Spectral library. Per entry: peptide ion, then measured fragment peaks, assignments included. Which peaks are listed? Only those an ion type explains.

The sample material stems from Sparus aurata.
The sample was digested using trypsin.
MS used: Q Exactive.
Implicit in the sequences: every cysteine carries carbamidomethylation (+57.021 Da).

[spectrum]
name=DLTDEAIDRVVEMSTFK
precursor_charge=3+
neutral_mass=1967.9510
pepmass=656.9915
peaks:
147.112 / 17 y1
201.122 / 100 a2
229.117 / 27 b2
294.180 / 14 y2
328.185 / 7 int(VVE)
330.164 / 3 b3
395.227 / 5 y3
482.259 / 5 y4
548.793 / 4 y9²⁺
613.298 / 5 y5
662.847 / 6 y11²⁺
698.364 / 12 y12²⁺
742.340 / 5 y6
762.886 / 15 y13²⁺
820.397 / 20 y14²⁺
861.917 / 4 y15-H2O²⁺
870.923 / 39 y15²⁺
1128.542 / 4 b10
Estimated confidence: near certain

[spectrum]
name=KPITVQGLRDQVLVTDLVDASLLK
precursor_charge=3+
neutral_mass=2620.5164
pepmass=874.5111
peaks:
183.148 / 36 int(PI-CO)
200.138 / 59 int(VQ-CO)
201.122 / 19 int(TV)
209.127 / 15 b2-NH3
211.143 / 24 int(PI)
226.153 / 45 b2
228.133 / 38 int(VQ)
260.195 / 53 y2
312.189 / 18 int(PIT)
321.226 / 42 b3-H2O
339.237 / 41 b3
373.278 / 20 y3
440.284 / 16 b4
460.310 / 23 y4
531.346 / 60 y5
539.353 / 18 b5
618.852 / 17 b11²⁺
646.372 / 31 y6
668.385 / 39 b12²⁺
724.927 / 59 b13²⁺
745.440 / 24 y7
774.461 / 48 b14²⁺
824.987 / 15 b15²⁺
825.487 / 18 b15²⁺ isotope
858.524 / 29 y8
868.504 / 48 parent-H2O³⁺
868.836 / 100 parent-NH3³⁺
882.498 / 62 b16²⁺
939.040 / 48 b17²⁺
973.552 / 28 y9
978.056 / 23 y18²⁺
978.558 / 32 y18²⁺ isotope
988.576 / 20 b18²⁺
989.075 / 27 b18²⁺ isotope
1042.086 / 29 y19²⁺
1042.586 / 43 y19²⁺ isotope
1046.088 / 27 b19²⁺
1074.597 / 65 y10
1081.602 / 18 b20²⁺
1091.619 / 23 y20²⁺
1092.120 / 36 y20²⁺ isotope
1116.116 / 26 b21-H2O²⁺
1125.122 / 18 b21²⁺
1125.623 / 28 b21²⁺ isotope
1142.142 / 68 y21²⁺
1173.664 / 48 y11
1198.692 / 39 y22²⁺
1199.188 / 69 y22²⁺ isotope
1247.211 / 93 y23²⁺
1286.749 / 26 y12
Estimated confidence: near certain